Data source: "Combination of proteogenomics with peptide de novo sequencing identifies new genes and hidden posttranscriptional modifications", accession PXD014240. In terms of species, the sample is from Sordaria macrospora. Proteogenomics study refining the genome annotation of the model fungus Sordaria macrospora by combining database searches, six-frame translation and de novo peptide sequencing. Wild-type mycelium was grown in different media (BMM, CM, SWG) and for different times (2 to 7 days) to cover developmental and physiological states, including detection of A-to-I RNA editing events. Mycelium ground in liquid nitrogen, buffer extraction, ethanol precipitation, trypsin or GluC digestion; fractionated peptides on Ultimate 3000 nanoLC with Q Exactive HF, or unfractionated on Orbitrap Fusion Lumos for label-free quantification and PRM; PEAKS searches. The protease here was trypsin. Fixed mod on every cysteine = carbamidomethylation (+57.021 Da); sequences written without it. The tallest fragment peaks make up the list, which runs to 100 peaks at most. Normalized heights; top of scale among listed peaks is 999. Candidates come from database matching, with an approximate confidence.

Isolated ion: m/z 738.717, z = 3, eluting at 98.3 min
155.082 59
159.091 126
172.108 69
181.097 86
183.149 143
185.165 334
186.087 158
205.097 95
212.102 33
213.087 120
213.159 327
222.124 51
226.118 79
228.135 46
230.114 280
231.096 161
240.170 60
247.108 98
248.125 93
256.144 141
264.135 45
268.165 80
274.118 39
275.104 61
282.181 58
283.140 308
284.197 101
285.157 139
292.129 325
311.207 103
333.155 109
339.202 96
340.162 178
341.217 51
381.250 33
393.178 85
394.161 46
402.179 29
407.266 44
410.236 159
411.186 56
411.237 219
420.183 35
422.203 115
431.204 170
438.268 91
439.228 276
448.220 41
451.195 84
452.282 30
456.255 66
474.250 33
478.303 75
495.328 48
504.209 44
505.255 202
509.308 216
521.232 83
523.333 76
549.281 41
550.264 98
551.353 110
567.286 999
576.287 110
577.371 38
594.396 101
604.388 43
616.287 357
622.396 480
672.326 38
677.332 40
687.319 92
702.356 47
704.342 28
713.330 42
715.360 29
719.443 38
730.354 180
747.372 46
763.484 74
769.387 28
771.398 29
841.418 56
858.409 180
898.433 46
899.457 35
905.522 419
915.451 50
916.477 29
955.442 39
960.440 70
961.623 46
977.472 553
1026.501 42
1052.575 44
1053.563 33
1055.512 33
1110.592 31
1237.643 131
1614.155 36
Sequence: VLAGPIAPWFGQPGQGVQYQT [firm, 99%]
Elemental formula: C104H152N26O28 | Matched intensity: 58% | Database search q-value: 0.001 | Protein match: TNT domain-containing protein (SMACR_01206, A0A8S8ZUK3) | Residues: 199-219 | Precursor neutral mass: 2213.129 Da | Termini: one end was not made by the enzyme | Residues the ladder does not order: V1-L2, G11-Q12, P13-Q18, Q20-T21
Interpreted peaks: 248.13 = y2; 411.19 = y3; 977.47 = y9; 213.16 = b2; 284.20 = b3; 341.22 = b4; 438.27 = b5; 551.35 = b6; 622.40 = b7; 719.44 = b8; 905.52 = b9; 1052.58 = b10; 230.11 = y2-H2O; 231.10 = y2-NH3; 393.18 = y3-H2O; 394.16 = y3-NH3; 521.23 = y4-H2O; 677.33 = y6-H2O; 960.44 = y9-NH3; 604.39 = b7-H2O; 185.17 = a2; 594.40 = a7; 226.12 = internal AGP; 268.17 = internal GPI; 282.18 = internal PIA; 283.14 = internal GQP; 285.16 = internal QGV; 333.16 = internal FGQ; 339.20 = internal LAGP; 340.16 = internal GQPG; 420.18 = internal QYQ; 431.20 = internal PWF; 439.23 = internal PGQGV; 448.22 = internal GVQY; 567.29 = internal PGQGVQ; 616.29 = internal PWFGQ; 159.09 = W immonium